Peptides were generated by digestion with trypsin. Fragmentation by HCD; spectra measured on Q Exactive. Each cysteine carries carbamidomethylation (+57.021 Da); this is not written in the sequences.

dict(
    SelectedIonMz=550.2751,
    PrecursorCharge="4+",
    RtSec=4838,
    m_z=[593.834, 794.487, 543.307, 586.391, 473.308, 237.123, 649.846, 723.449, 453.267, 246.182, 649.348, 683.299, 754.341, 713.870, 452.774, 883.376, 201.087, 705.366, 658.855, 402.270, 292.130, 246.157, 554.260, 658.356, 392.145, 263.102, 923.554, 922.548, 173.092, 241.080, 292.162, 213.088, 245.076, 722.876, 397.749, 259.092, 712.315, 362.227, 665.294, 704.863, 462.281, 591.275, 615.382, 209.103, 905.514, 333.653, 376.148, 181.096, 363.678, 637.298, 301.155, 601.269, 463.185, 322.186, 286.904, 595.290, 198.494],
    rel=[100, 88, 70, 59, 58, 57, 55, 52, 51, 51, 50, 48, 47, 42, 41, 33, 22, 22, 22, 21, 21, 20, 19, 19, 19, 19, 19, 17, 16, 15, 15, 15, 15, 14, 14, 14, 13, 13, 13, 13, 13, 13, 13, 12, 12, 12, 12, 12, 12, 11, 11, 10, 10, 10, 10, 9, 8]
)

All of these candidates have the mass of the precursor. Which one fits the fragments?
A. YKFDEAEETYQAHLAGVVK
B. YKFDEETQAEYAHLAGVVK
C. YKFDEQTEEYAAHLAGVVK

Answer: A, YKFDEAEETYQAHLAGVVK. Totals of matched b and y ions: 18 for A, 11 for B and 11 for C.

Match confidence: 0.99
Peak assignments: 593.834 -> y11²⁺, 794.487 -> y8, 543.307 -> y10²⁺, 586.391 -> y6, 473.308 -> y5, 649.846 -> y12-NH3²⁺, 723.449 -> y7, 453.267 -> y9-NH3²⁺, 246.182 -> y2, 649.348 -> y12-H2O²⁺, 683.299 -> b5, 754.341 -> b6, 713.870 -> y13-H2O²⁺, 883.376 -> b7, 201.087 -> int(EA), 658.855 -> y12²⁺ 13C, 402.270 -> y4, 292.130 -> int(YQ), 554.260 -> b4, 658.356 -> y12²⁺, 392.145 -> int(FDE), 263.102 -> int(FD), 923.554 -> y9 13C, 922.548 -> y9, 173.092 -> int(EA-CO), 241.080 -> int(EE-H2O), 292.162 -> b2, 245.076 -> int(DE), 722.876 -> y13²⁺, 397.749 -> y8²⁺, 259.092 -> int(EE), 362.227 -> y7²⁺, 665.294 -> b5-H2O, 209.103 -> int(AH), 905.514 -> y9-NH3, 463.185 -> int(FDEA), 322.186 -> int(AHL)